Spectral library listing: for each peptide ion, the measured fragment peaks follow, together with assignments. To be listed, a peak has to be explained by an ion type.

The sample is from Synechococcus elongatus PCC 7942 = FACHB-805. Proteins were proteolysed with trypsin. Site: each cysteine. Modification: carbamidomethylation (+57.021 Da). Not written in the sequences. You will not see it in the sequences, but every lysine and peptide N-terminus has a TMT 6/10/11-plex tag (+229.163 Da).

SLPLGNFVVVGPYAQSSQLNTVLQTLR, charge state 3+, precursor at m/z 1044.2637
120.08 : 95.3 = immonium F
136.08 : 17.6 = immonium Y
155.08 : 18.9 = internal GP
175.12 : 29.1 = y1
230.17 : 28.1 = intact tag
233.13 : 31.4 = internal PY-CO
261.12 : 16.8 = internal PY
317.20 : 14.1 = b1
318.15 : 16.3 = internal GPY
332.16 : 10.7 = internal PYA
361.19 : 9.1 = internal NFV
389.18 : 10.9 = internal GPYA
389.25 : 16.3 = y3
430.29 : 52.1 = b2
517.31 : 17.7 = y4
630.39 : 27.9 = y5
640.42 : 27.1 = b4
697.44 : 24.7 = b5
729.46 : 11.2 = y6
811.49 : 100.0 = b6
830.51 : 12.8 = y7
930.56 : 16.2 = a7
944.55 : 26.8 = y8
958.56 : 67.8 = b7
1057.63 : 83.1 = b8
1156.69 : 48.2 = b9
1185.70 : 15.6 = y10
1255.77 : 28.4 = b10
1272.73 : 26.6 = y11
1312.79 : 16.1 = b11
1359.76 : 38.8 = y12
1487.82 : 22.4 = y13
1558.86 : 15.8 = y14
1818.97 : 19.2 = y16
1876.00 : 27.2 = y17
Reliability: 85%

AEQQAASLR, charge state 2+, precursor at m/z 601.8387
158.09 : 19.0 = y1-NH3
175.12 : 61.3 = y1
230.17 : 100.0 = intact tag
271.18 : 11.2 = y2-NH3
273.21 : 17.5 = a1
301.21 : 18.3 = b1
430.25 : 18.7 = b2
558.31 : 14.6 = b3
592.83 : 10.6 = prec-H2O++
686.37 : 25.3 = b4
757.41 : 14.2 = b5
773.43 : 15.8 = y7
828.44 : 22.2 = b6
897.46 : 11.7 = b7-H2O
902.47 : 12.9 = y8
915.47 : 12.0 = b7
Reliability: 99%

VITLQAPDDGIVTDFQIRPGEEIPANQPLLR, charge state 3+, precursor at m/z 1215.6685
175.12 : 43.3 = y1
211.14 : 8.2 = internal IP
230.17 : 79.6 = intact tag
301.24 : 44.1 = a1
329.24 : 86.0 = b1
414.33 : 8.7 = a2
442.32 : 54.8 = b2
481.31 : 11.1 = y4-NH3
498.34 : 13.4 = y4
525.36 : 8.1 = b3-H2O
543.37 : 58.2 = b3
638.44 : 10.5 = b4-H2O
656.45 : 34.5 = b4
756.52 : 8.6 = a5
784.51 : 59.6 = b5
855.55 : 43.0 = b6
908.53 : 20.4 = y8
989.55 : 53.0 = y17++
990.05 : 87.2 = y17++ iso1
1021.62 : 15.1 = y9
1150.66 : 8.7 = y10
1182.66 : 12.6 = b9
1232.17 : 38.9 = y22++
1232.67 : 100.0 = y22++ iso1
1289.69 : 13.1 = y23++
1290.19 : 39.5 = y23++ iso1
1395.72 : 11.4 = y25++
1431.24 : 8.0 = y26++
1433.78 : 31.4 = y13
Reliability: 99%

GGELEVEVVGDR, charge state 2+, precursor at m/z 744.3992
158.09 : 9.7 = y1-NH3
175.12 : 46.7 = y1
230.17 : 100.0 = intact tag
330.14 : 7.9 = y3-NH3
473.26 : 13.6 = b3
545.30 : 10.8 = y5
715.38 : 31.3 = b5
773.42 : 9.1 = y7
814.45 : 11.7 = b6
943.49 : 28.3 = b7
1042.56 : 11.4 = b8
Reliability: 99%

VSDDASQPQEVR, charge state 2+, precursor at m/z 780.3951
158.09 : 13.8 = y1-NH3
175.12 : 45.0 = y1
226.12 : 24.1 = internal QP
230.17 : 100.0 = intact tag
274.19 : 62.8 = y2
301.24 : 46.5 = a1
329.24 : 46.5 = b1
355.16 : 26.6 = internal PQE
416.27 : 9.3 = b2
531.30 : 37.0 = b3
611.31 : 25.5 = y5-NH3
628.34 : 25.8 = y5
646.32 : 56.2 = b4
717.36 : 19.5 = b5
771.39 : 13.7 = prec-H2O++
786.38 : 7.0 = b6-H2O
804.40 : 19.5 = b6
843.43 : 9.3 = y7
904.46 : 14.2 = a7
914.47 : 68.8 = y8
932.45 : 57.1 = b7
1029.50 : 57.3 = b8
1231.56 : 46.4 = y11
1286.61 : 10.0 = b10
Reliability: 99%